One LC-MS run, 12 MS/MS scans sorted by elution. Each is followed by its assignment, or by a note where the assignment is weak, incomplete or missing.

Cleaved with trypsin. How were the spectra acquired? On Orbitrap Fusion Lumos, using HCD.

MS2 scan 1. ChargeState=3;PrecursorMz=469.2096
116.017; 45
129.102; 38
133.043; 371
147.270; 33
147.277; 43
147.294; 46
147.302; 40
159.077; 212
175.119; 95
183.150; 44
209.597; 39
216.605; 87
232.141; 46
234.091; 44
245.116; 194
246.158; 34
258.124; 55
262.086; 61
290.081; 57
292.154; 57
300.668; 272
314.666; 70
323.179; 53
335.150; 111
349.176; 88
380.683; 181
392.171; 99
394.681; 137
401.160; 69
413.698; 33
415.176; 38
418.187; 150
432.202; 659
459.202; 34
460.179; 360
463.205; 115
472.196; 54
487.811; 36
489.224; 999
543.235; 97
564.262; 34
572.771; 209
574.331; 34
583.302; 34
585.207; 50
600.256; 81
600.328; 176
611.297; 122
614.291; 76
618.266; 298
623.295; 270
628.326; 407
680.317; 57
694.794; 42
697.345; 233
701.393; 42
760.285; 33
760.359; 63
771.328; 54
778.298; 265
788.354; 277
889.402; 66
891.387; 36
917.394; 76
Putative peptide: no confident match

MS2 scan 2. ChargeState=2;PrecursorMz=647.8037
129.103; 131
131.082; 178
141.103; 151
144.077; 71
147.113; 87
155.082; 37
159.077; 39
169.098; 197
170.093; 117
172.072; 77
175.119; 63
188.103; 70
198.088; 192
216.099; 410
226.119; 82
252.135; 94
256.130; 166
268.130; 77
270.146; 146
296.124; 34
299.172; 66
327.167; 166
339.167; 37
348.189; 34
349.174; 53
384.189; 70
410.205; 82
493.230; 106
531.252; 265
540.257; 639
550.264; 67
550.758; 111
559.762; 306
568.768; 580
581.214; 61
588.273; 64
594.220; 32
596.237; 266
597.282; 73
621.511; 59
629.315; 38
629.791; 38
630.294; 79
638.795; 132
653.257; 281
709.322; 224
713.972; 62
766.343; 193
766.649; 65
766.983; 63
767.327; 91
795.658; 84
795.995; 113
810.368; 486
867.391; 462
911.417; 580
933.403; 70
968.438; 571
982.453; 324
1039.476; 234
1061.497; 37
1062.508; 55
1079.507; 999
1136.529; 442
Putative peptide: (cam)-TGPATTIC(cam)SSDK (65%)
Peak identities: y(1)-18 129.103, a(1) 131.082, internal PA-28 141.103, y(1) 147.113, internal GP 155.082, b(1) 159.077, internal PA 169.098, a(2) 188.103, b(2)-18 198.088, b(2) 216.099, internal GPA 226.119, internal PAT-18 252.135, internal PAT 270.146, internal GPAT 327.167, y(3) 349.174, b(4) 384.189, y(10)-18^2 531.252, y(10)^2 540.257, y(11)-18^2 559.762, y(11)^2 568.768, y(5) 596.237, parent-18^2 638.795, y(6) 709.322, y(7) 810.368, y(8) 911.417, y(9) 982.453, y(10)-18 1061.497, y(10) 1079.507, y(11) 1136.529

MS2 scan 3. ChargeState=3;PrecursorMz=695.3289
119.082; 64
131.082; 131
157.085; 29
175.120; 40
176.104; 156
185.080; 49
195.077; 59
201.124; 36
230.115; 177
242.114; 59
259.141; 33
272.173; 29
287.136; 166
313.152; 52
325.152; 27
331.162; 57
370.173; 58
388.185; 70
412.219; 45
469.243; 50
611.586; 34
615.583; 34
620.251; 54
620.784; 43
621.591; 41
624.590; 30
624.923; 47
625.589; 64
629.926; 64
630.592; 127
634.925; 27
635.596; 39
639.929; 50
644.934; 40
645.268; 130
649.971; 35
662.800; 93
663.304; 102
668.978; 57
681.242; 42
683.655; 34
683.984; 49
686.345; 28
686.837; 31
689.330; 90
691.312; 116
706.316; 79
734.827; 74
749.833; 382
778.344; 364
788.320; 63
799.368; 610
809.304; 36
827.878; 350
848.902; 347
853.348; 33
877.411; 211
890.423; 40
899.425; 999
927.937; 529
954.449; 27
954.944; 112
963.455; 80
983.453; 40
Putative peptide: (cam)-TQTVVSSPC(cam)QTSC(cam)YRPR (60%)
Peak identities: a(1) 131.082, y(1) 175.120, internal TV 201.124, internal QT 230.115, a(2) 259.141, y(2) 272.173, b(2) 287.136, b(3)-18 370.173, b(3) 388.185, b(4)-18 469.243, y(10)^2 662.800, y(10)^2 iso1 663.304, parent-18^3 689.330, y(11)^2 706.316, y(12)^2 749.833, y(13)^2 799.368, y(14)^2 848.902, y(15)-18^2 890.423, y(15)^2 899.425, y(16)-18^2 954.449, y(16)-17^2 954.944, y(16)^2 963.455

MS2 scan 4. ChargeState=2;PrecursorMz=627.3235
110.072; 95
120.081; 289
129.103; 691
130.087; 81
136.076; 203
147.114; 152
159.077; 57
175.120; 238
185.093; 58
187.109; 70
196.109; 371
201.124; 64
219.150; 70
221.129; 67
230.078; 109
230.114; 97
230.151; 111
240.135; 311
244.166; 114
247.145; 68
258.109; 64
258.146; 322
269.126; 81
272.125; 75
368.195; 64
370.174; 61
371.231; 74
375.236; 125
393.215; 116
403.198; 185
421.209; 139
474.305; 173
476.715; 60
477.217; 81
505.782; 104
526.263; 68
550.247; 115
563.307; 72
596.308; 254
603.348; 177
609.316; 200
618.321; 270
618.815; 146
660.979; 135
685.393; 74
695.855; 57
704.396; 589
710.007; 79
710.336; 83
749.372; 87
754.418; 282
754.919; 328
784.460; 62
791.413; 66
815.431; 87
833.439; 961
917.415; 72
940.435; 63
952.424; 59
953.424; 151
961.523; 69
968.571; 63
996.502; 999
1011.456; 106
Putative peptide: (fo)-TKYETEVSLR (85%)
Peak identities: immonium Y 136.076, y(1) 175.120, internal VS 187.109, internal SL 201.124, a(2) 230.151, b(2)-18 240.135, b(2) 258.146, y(3) 375.236, a(3) 393.215, b(3)-18 403.198, b(3) 421.209, y(4) 474.305, b(4) 550.247, y(5) 603.348, parent-18^2 618.321, parent-17^2 618.815, y(6) 704.396, y(7)-18 815.431, y(7) 833.439, y(8) 996.502

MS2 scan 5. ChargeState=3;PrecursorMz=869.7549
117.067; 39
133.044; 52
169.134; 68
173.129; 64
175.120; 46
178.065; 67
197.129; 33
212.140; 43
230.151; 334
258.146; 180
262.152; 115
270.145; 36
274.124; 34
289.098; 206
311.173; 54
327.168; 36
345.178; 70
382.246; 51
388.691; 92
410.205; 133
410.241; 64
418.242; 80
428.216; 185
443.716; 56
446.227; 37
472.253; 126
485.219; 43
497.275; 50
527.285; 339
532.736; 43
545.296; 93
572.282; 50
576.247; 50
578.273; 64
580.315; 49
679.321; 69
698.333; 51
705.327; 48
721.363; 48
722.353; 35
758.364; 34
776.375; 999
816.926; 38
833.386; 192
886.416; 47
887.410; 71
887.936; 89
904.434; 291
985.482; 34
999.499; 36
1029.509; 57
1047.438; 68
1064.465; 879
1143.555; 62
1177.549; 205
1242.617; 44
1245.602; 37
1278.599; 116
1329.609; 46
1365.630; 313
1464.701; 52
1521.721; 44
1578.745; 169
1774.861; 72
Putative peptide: (cam)-SISTVC(cam)QPVGGVSTIC(cam)QPTC(cam)GVSR (60%)
Peak identities: a(1) 117.067, immonium C(cam) 133.044, internal PV-28 169.134, y(1) 175.120, internal PV 197.129, a(2) 230.151, b(2) 258.146, y(2) 262.152, internal IC(cam) 274.124, internal C(cam)Q 289.098, internal PVGG 311.173, b(3)-18 327.168, b(3) 345.178, y(7)^2 388.691, internal PVGGV 410.241, y(4) 418.242, b(4)-18 428.216, y(8)-18^2 443.716, b(4) 446.227, internal VC(cam)QP 485.219, internal PVGGVS 497.275, b(5)-18 527.285, y(9)^2 532.736, b(5) 545.296, y(5) 578.273, y(6) 679.321, b(6) 705.327, y(7)-18 758.364, y(7) 776.375, b(7) 833.386, y(8)-18 886.416, y(8)-17 887.410, y(17)^2 887.936, y(8) 904.434, b(9) 1029.509, y(9)-17 1047.438, y(9) 1064.465, b(11) 1143.555, y(10) 1177.549, b(12) 1242.617, y(11) 1278.599, y(12) 1365.630, y(13) 1464.701, y(14) 1521.721, y(15) 1578.745, y(17) 1774.861

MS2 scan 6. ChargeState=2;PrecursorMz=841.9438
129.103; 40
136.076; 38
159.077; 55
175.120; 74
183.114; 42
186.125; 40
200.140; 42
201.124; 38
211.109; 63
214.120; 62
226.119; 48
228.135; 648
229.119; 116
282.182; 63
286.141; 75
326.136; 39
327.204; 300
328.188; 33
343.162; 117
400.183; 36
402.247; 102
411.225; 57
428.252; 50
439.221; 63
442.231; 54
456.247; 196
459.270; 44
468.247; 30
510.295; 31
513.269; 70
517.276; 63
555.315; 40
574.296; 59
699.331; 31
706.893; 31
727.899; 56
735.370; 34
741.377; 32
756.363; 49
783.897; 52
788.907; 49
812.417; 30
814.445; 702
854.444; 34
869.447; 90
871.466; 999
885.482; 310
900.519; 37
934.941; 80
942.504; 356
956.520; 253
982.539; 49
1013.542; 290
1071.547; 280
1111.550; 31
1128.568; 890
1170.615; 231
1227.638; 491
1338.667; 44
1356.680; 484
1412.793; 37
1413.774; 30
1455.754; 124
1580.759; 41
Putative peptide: LNVEVDAAPTVD(cam)LNR (65%)
Peak identities: y(1) 175.120, internal TV-18 183.114, internal NV-28 186.125, a(2) 200.140, internal TV 201.124, b(2)-17 211.109, internal NV 214.120, b(2) 228.135, internal VE 229.119, internal D(cam)L 286.141, b(3) 327.204, internal VEV 328.188, internal NVE 343.162, internal D(cam)LN 400.183, y(3) 402.247, a(4) 428.252, b(4)-17 439.221, internal NVEV 442.231, b(4) 456.247, b(5) 555.315, y(4) 574.296, b(7) 741.377, b(8) 812.417, y(7)-17 854.444, y(7) 871.466, y(8) 942.504, y(9) 1013.542, y(10)-17 1111.550, y(10) 1128.568, y(11) 1227.638, y(12)-18 1338.667, y(12) 1356.680, y(13) 1455.754

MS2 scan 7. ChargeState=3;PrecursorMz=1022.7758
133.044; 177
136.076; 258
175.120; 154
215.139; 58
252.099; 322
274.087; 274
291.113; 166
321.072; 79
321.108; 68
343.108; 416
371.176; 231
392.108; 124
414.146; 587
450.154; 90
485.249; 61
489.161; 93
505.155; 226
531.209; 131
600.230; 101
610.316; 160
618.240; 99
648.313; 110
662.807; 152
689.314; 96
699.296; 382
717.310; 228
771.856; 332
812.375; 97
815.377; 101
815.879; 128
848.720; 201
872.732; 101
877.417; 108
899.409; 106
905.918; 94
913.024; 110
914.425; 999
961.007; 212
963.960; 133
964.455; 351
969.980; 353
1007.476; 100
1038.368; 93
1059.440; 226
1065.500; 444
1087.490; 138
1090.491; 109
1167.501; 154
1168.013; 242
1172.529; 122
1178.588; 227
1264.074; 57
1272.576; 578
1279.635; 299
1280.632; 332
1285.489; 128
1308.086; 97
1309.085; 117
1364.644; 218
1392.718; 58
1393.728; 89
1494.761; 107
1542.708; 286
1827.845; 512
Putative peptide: AC(cam)C(cam)ARLC(cam)C(cam)SVPTSPATTIC(cam)SSDKFC(cam)R selected as M+1 (90%)
Peak identities: immonium C(cam) 133.044, y(1) 175.120, b(3) 392.108, y(4) 610.316, y(13)^2 771.856, y(6) 812.375, y(14)^2 815.377, y(14)^2 iso1 815.879, y(7) 899.409, y(16)-17^2 905.918, y(16)^2 914.425, y(17)^2 963.960, y(17)^2 iso1 964.455, y(18)^2 1007.476, y(8) 1059.440, y(19)^2 1087.490, y(20)^2 1167.501, y(20)^2 iso1 1168.013, y(9) 1172.529, y(13) 1542.708, y(16) 1827.845

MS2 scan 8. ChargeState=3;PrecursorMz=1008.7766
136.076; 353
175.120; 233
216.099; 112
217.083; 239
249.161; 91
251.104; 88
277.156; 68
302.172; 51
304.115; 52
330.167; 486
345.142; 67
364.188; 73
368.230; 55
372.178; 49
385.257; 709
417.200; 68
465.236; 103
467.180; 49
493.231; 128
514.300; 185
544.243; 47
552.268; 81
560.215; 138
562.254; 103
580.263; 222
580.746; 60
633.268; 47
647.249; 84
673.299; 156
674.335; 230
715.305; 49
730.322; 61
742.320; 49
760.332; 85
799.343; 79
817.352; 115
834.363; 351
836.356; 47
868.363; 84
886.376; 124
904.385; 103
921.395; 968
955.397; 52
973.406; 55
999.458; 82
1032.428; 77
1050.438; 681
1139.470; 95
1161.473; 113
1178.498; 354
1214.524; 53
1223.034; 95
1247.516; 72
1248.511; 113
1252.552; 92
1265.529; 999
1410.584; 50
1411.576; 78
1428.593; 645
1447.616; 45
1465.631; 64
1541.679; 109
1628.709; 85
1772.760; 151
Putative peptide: TDLYSPSSC(cam)QLGSSLYSQESC(cam)C(cam)EPIR (75%)
Peak identities: immonium Y 136.076, y(1) 175.120, internal SQ 216.099, b(2) 217.083, internal LY-28 249.161, internal YS 251.104, internal LY 277.156, a(3) 302.172, b(3) 330.167, internal SQE 345.142, internal LYS 364.188, y(3)-17 368.230, y(3) 385.257, a(4) 465.236, b(4) 493.231, y(4) 514.300, a(5) 552.268, internal PSSC(cam)Q 560.215, b(5)-18 562.254, b(5) 580.263, y(9)-18^2 580.746, y(10)^2 633.268, internal PSSC(cam)QL 673.299, y(5) 674.335, y(6) 834.363, y(7) 921.395, y(8)-18 1032.428, y(8) 1050.438, b(10) 1139.470, y(9)-17 1161.473, y(9) 1178.498, y(21)-17^2 1214.524, y(21)^2 1223.034, y(10)-18 1247.516, y(10)-17 1248.511, b(11) 1252.552, y(10) 1265.529, y(11)-18 1410.584, y(11)-17 1411.576, y(11) 1428.593, b(14)-18 1465.631, y(12) 1541.679, y(13) 1628.709, y(15) 1772.760

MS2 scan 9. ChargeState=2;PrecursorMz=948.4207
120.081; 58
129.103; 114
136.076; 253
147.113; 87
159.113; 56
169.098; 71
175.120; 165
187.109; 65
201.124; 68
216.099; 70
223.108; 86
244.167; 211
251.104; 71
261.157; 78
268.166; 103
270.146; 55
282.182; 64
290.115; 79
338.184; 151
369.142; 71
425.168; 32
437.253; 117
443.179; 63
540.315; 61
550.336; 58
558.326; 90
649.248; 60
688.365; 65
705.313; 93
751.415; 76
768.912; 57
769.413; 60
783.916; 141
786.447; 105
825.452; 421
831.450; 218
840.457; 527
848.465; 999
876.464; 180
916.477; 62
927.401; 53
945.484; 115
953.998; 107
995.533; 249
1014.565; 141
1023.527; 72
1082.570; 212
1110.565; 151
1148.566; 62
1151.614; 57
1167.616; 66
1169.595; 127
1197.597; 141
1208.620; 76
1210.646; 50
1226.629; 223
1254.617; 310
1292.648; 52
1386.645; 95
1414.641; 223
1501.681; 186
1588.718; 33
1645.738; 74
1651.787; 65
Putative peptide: YSGSSC(cam)GS(fo)SFPSNLVYR (40%); YSGSSC(cam)GSS(fo)FPSNLVYR (35%); YSGSS(fo)C(cam)GSSFPSNLVYR (10%)
Positional isomers that this scan does not fully resolve.
Peak identities, taking the likeliest candidate: immonium F 120.081, immonium Y 136.076, y(1) 175.120, a(2) 223.108, b(2) 251.104, b(3)-18 290.115, y(2) 338.184, y(3) 437.253, y(4) 550.336, y(6) 751.415, y(7) 848.465, y(8) 995.533, y(9) 1082.570, y(10) 1197.597, y(11) 1254.617, y(12) 1414.641, y(13) 1501.681, y(14) 1588.718, y(15) 1645.738

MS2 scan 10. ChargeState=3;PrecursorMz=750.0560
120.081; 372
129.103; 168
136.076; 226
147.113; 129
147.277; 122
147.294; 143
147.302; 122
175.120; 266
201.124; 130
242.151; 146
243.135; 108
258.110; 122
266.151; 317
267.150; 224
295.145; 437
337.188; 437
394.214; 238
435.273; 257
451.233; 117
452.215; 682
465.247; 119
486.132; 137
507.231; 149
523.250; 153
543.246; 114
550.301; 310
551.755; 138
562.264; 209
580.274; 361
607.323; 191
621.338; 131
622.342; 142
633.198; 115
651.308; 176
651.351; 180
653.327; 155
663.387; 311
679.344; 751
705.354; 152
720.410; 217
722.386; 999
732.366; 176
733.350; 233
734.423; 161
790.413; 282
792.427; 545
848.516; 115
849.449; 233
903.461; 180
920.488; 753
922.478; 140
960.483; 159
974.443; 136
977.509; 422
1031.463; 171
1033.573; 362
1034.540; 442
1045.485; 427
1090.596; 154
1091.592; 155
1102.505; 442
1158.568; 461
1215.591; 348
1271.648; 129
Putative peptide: KSDLEANSE(cam)ALIQEIDFLR (20%); KSDLE(cam)ANSEALIQEIDFLR (15%); KSD(cam)LEANSEALIQEIDFLR (15%); KSDLEANSEALIQE(cam)IDFLR (10%)
Positional isomers that this scan does not fully resolve.
Peak identities, taking the likeliest candidate: immonium F 120.081, y(1) 175.120, y(3) 435.273, b(9)-18^2 507.231, b(10)-17^2 543.246, y(4) 550.301, b(10)^2 551.755, y(5) 663.387, y(6) 792.427, y(7)-17 903.461, y(7) 920.488, b(9) 1031.463, y(8) 1033.573, b(10) 1102.505, b(11) 1215.591

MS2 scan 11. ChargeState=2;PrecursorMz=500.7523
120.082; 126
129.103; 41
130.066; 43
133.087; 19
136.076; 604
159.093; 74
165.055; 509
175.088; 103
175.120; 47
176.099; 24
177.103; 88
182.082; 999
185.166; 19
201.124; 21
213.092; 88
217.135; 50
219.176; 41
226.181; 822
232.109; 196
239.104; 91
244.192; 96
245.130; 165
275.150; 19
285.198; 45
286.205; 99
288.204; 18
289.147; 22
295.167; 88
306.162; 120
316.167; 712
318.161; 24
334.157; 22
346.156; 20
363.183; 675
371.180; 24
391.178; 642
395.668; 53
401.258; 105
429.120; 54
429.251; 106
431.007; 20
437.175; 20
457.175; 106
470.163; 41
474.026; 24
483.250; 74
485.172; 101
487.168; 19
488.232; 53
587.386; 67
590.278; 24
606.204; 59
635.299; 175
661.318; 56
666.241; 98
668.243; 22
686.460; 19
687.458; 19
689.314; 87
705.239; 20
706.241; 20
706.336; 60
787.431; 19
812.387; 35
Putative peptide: (cam)-FWPFALY (45%)
Peak identities: immonium F 120.082, immonium Y 136.076, immonium W 159.093, a(1) 177.103, y(1) 182.082, internal PF-28 217.135, internal PF 245.130, y(2) 295.167, internal PFA 316.167, a(2) 363.183, b(2) 391.178, internal PFAL 429.251, b(3) 488.232, b(4) 635.299, b(5) 706.336

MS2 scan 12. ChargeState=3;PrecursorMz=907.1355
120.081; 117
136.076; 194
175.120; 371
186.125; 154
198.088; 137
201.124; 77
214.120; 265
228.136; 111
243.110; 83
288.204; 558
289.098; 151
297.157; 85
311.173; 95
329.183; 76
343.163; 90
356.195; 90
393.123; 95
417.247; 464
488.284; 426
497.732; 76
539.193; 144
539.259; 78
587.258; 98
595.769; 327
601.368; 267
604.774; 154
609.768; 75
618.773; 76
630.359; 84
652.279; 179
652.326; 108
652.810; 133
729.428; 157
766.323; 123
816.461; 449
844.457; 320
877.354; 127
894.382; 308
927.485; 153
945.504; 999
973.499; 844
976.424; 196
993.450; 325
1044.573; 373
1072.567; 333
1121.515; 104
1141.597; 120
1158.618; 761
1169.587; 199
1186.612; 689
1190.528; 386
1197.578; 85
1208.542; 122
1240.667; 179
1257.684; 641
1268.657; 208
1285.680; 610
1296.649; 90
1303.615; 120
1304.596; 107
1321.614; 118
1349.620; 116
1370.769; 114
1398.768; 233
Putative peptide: YSC(cam)QLNQVQSLIVNVES(fo)QLAEIR (40%)
Peak identities: immonium Y 136.076, y(1) 175.120, internal VN-28 186.125, internal SL 201.124, internal VN 214.120, internal LN 228.136, internal NQ 243.110, y(2) 288.204, internal C(cam)Q 289.098, internal QSL-18 311.173, internal QSL 329.183, internal NVE 343.163, internal QLN 356.195, b(3)-18 393.123, y(3) 417.247, y(4) 488.284, b(4) 539.193, y(5) 601.368, b(5) 652.279, y(6) 729.428, b(6) 766.323, y(7) 844.457, b(7)-17 877.354, b(7) 894.382, y(8) 973.499, b(8)-17 976.424, b(8) 993.450, y(9) 1072.567, b(9) 1121.515, y(10)-17 1169.587, y(10) 1186.612, b(10)-18 1190.528, b(10) 1208.542, y(11)-17 1268.657, y(11) 1285.680, b(11)-18 1303.615, b(11)-17 1304.596, y(12) 1398.768